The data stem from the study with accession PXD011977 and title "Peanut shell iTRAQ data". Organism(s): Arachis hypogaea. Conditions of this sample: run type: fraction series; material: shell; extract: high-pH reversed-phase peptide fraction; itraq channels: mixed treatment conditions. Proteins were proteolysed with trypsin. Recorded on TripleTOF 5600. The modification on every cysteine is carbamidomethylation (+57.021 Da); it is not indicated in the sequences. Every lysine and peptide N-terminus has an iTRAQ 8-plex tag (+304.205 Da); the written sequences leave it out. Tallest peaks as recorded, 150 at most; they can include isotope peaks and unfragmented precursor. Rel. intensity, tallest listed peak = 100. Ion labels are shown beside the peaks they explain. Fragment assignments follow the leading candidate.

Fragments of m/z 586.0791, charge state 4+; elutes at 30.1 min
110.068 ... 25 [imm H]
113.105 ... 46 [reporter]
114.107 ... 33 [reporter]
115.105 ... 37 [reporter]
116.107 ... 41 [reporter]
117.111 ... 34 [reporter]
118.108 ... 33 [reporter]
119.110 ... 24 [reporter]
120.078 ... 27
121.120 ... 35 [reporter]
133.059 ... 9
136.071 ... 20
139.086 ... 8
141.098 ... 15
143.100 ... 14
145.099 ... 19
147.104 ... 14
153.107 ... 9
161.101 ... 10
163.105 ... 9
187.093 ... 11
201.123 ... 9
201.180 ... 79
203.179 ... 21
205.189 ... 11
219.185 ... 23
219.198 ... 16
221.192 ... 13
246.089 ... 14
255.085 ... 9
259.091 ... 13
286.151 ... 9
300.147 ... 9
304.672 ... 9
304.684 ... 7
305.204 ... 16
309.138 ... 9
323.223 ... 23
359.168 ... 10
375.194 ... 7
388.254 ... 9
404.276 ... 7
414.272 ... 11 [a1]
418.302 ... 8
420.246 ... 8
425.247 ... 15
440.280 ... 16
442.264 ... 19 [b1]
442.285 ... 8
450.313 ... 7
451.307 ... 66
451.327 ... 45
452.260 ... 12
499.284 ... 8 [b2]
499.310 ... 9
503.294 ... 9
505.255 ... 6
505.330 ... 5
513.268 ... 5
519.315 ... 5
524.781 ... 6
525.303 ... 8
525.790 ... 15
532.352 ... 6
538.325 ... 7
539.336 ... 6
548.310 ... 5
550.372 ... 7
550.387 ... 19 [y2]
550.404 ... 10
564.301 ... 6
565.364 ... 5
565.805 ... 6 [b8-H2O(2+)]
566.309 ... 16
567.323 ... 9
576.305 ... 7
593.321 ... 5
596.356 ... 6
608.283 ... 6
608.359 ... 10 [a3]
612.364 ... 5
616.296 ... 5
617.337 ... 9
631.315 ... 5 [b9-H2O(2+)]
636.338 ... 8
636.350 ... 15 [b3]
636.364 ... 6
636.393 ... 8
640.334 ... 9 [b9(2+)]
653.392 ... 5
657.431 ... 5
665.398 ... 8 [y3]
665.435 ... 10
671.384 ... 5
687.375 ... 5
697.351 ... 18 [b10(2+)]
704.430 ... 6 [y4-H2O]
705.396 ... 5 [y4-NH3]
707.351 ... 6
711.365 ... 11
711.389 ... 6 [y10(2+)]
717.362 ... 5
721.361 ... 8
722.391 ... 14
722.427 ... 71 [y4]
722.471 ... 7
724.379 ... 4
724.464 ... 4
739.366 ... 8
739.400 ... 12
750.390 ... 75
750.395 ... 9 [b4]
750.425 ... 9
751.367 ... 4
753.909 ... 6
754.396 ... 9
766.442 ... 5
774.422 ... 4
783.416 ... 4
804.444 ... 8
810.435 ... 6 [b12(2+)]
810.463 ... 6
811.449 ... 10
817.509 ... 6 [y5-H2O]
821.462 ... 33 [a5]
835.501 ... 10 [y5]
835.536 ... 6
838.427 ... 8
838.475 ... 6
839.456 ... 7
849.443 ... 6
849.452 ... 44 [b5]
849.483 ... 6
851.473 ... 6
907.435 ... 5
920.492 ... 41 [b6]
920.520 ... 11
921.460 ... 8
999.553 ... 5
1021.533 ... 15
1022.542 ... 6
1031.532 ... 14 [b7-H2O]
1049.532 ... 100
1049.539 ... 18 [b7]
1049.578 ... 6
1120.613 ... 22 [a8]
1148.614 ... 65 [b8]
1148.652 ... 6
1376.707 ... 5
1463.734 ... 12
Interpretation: HGHNVAEVMNLIGDVK (confident)
Mods: only the fixed ones | Chemical formula: C88[13C]14H169N29[15N]2O29S | Theoretical neutral mass: 2340.2834 Da | Explained intensity: 37% | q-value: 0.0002 | Stretches of unproven order: V15-K16